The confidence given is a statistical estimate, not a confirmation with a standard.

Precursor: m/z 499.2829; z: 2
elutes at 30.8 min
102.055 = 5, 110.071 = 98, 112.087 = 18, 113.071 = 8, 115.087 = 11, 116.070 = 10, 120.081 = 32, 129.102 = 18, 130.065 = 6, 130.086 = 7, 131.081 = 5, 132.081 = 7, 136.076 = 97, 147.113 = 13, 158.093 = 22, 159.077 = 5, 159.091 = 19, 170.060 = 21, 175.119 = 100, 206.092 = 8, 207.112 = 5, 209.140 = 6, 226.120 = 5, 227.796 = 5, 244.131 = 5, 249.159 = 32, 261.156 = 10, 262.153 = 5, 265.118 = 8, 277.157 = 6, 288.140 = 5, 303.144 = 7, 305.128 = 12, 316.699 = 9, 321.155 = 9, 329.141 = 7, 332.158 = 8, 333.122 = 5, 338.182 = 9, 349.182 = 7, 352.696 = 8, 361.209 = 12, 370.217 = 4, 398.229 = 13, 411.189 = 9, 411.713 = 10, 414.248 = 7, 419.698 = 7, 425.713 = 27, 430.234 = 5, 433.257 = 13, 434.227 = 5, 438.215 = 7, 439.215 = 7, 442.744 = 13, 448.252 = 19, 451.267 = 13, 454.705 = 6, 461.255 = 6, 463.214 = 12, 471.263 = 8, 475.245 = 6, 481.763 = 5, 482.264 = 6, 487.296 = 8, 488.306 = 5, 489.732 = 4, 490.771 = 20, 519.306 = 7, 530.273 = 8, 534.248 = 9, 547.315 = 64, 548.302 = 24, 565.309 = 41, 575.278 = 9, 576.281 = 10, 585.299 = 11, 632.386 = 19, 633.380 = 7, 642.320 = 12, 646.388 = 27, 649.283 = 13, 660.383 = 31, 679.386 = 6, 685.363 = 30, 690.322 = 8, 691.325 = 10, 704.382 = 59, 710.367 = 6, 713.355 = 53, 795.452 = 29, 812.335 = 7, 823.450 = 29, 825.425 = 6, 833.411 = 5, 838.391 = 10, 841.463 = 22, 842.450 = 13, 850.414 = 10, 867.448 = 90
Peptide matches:
#1 IYRNLYR | secure
Mods: none | Formula: C46H72N14O11 | Theoretical neutral mass: 996.5505 Da | Precursor error: +0.7 ppm | Bond coverage: 6 of 6 | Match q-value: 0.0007 | Neutral mass: 996.551 Da | Order taken from the database: none
What each peak is: immonium R-NH3 112.087 | immonium Y 136.076 | y(1)-NH3 158.093 | y(1) 175.119 | a(2) 249.159 | b(2) 277.157 | y(2)-NH3 321.155 | y(2) 338.182 | y(5)-NH3 2+ 352.696 | y(5) 2+ 361.209 | b(3) 433.257 | y(6)-NH3 2+ 434.227 | y(6) 2+ 442.744 | y(3) 451.267 | prec-NH3 2+ 490.771 | b(4)-NH3 530.273 | y(4) 565.309 | a(5) 632.386 | b(5) 660.383 | y(5)-NH3 704.382 | a(6) 795.452 | b(6) 823.450 | y(6)-NH3 867.448
Probably mixed in: RLAEDGAHVVVSSR, 3+, precursor 499.27. Ions: y(2) 262.153 | y(3) 349.182 | y(4) 448.252 | b(5) 585.299 | b(6) 642.320 | y(6) 646.388 | b(7) 713.355 | b(8) 850.414

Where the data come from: The sample was taken from Mus musculus. Recorded for this sample: strain: PWK/PhJ; material: heart. Proteolytic enzyme: trypsin. Fragmentation: HCD; instrument: Orbitrap Exploris 480.